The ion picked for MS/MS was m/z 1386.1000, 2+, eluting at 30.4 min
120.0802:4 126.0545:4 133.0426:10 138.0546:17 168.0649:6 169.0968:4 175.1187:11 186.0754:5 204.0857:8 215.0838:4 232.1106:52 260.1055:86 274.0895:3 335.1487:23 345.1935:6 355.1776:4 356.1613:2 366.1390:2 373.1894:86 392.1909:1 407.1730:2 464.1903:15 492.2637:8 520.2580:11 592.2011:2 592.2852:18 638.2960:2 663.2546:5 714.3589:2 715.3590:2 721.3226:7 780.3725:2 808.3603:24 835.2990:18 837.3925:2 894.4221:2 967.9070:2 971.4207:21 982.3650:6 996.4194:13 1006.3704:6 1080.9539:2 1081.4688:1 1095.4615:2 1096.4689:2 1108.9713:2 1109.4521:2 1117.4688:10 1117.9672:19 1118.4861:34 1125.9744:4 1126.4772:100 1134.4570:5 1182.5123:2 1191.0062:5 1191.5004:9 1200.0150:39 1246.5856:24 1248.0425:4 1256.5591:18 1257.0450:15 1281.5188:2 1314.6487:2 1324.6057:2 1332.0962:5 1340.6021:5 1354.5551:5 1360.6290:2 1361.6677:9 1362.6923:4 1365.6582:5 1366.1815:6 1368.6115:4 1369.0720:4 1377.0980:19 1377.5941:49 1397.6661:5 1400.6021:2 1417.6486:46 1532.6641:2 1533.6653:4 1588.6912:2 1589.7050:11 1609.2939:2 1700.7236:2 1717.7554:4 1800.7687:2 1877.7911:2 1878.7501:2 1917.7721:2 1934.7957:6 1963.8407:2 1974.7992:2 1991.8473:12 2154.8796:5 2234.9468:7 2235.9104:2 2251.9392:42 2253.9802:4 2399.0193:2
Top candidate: C[Carbamidomethyl]VLFPYGGC[Carbamidomethyl]QGN[Deamidated]GNKFYSEKEC[Carbamidomethyl]R (99%)
Chemical formula: C119H175N33O38S3 | Monoisotopic mass: 2770.1938 Da | Precursor error: -3.0 ppm | Source protein: Protein AMBP (AMBP, P02760) | Organism: Homo sapiens | Order not fixed by the main ion series: C1-V2
Fragment annotation:
1126.4772 → y19++
260.1055 → b2+
373.1894 → b3+
232.1106 → a2+
1377.5941 → prec-NH3++
1417.6486 → y11+
2251.9392 → y19+
1200.0150 → y20++
1118.4861 → y8+
808.3603 → y6+
1246.5856 → y9+
335.1487 → y2+
971.4207 → y7+
1117.9672 → y19-NH3++
1377.0980 → prec-H2O++
1256.5591 → y21++
592.2852 → y4+
464.1903 → y3+
996.4194 → y17++
1991.8473 → y17+
520.2580 → b4+
175.1187 → y1+
1589.7050 → y13+
1117.4688 → y19-H2O++
133.0426 → a1+
1191.5004 → y20-NH3++
492.2637 → a4+
721.3226 → y5+
1934.7957 → y16+
345.1935 → a3+
663.2546 → PYGGC[Carbamidomethyl]Q internal
2154.8796 → y18+
1191.0062 → y20-H2O++
1354.5551 → b12+
355.1776 → b3-H2O+
1717.7554 → y14+
1248.0425 → y21-NH3++
120.0802 → F immonium
1974.7992 → y17-NH3+
967.9070 → y16++
1700.7236 → y14-NH3+
1182.5123 → b10+
1360.6290 → y10+
2399.0193 → y20+
837.3925 → b7+
1963.8407 → b17+
1800.7687 → b16+
780.3725 → b6+
1877.7911 → y15+
1532.6641 → y12+
1917.7721 → y16-NH3+
894.4221 → b8+
1081.4688 → b19-H2O++

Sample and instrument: Source species: Homo sapiens. Recorded for this sample: material: urine; clinical group: healthy; extract: protein fraction (ultrafiltration retentate, digested); fraction: fraction 7-9; method: LC-MS/MS, Q Exactive. The method of fragmentation was HCD.